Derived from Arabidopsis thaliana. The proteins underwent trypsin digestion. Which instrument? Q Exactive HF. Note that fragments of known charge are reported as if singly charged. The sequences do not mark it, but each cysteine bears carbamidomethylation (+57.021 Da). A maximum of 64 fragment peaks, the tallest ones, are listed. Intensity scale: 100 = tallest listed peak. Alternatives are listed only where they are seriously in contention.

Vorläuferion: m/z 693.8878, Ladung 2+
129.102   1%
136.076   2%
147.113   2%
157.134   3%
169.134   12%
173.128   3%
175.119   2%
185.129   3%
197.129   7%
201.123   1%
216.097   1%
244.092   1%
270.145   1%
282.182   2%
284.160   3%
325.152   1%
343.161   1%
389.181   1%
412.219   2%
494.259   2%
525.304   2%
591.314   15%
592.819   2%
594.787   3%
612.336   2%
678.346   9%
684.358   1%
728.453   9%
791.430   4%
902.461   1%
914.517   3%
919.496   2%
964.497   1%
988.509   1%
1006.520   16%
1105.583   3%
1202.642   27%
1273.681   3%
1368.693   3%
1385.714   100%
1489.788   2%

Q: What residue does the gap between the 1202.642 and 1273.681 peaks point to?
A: The two peaks differ by 71.039; this matches alanine (A), residue mass 71.037.

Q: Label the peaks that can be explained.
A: {"147.113": "y1 +K", "494.259": "y4 +PSY", "591.314": "y5 +P", "678.346": "y6 +S", "791.430": "y7 +L", "919.496": "y8 +Q", "1006.520": "y9 +S", "1105.583": "y10 +V", "1202.642": "y11 +P", "1273.681": "y12 +A", "185.129": "b2 +IA", "282.182": "b3 +P", "129.102": "y1-H2O", "902.461": "y8-NH3", "988.509": "y9-H2O", "592.819": "y11-H2O++", "157.134": "a2", "284.160": "int. PVS", "412.219": "int. PVSQ", "525.304": "int. PVSQL", "612.336": "int. PVSQLS", "136.076": "Imm-Y"}

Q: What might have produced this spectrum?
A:
1. IAPVSQLSPPSYK, 99%

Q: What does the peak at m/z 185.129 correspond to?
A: m/z 185.129: b2, the first 2 residues (IA), charge 1+.

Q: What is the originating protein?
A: 2-oxoglutarate (2OG) and Fe(II)-dependent oxygenase superfamily protein (DL4195C, F4JLS2), residues 325 to 337 (other genes whose proteins hold it: 4).

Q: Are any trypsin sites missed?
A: None present.